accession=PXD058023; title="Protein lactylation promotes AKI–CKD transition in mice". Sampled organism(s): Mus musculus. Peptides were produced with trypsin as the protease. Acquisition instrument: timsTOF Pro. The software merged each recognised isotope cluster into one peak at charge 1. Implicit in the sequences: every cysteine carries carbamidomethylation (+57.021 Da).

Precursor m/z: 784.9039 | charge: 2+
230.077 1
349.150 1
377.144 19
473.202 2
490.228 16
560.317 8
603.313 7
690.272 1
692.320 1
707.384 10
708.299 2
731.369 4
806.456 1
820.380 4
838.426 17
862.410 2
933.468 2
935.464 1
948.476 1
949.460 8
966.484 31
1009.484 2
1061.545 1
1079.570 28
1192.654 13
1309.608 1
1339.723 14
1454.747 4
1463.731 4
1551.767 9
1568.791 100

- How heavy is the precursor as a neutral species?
  Multiplying (m/z − 1.00728) by 2 gives a neutral mass of 1567.793 Da.

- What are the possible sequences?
  NDFLIQMFHYIK
Match confidence: 0.99

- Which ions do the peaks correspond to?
  m/z 230.077: b2
m/z 349.150: a3
m/z 377.144: b3
m/z 473.202: b4-NH3
m/z 490.228: b4
m/z 560.317: y4
m/z 603.313: b5
m/z 707.384: y5
m/z 731.369: b6
m/z 838.426: y6
m/z 862.410: b7
m/z 949.460: y7-NH3
m/z 966.484: y7
m/z 1009.484: b8
m/z 1079.570: y8
m/z 1192.654: y9
m/z 1309.608: b10
m/z 1339.723: y10
m/z 1454.747: y11
m/z 1568.791: prec

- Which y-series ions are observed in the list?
  y4, y5, y6, y7, y8, y9, y10 and y11.

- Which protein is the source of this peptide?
  Aspartoacylase (Aspa, Q8R3P0), residues 132 to 143.